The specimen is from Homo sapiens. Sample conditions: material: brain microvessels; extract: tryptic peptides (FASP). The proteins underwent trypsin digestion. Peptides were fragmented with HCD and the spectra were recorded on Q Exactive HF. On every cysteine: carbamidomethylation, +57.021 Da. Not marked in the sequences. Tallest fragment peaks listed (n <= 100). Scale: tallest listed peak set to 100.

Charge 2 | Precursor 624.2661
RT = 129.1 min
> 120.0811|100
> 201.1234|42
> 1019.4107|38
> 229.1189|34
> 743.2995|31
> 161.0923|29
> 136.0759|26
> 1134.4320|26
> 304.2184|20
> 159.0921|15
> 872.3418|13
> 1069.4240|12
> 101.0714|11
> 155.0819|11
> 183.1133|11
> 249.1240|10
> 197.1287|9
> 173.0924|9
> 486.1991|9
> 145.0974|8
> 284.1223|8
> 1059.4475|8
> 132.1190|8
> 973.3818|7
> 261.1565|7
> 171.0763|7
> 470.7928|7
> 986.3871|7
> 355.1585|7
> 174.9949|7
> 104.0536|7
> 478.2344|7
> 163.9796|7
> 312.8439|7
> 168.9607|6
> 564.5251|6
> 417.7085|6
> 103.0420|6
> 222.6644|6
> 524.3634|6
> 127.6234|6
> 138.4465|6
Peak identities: y2 +KN 261.16, y8 1019.41, y9 +D 1134.43, b2 +ID 229.12, b7 872.34, a2 201.12, imm M 104.05, imm Y 136.08
Peptide: IDYGEYMDKN (low)
Neutral mass: 1246.518 Da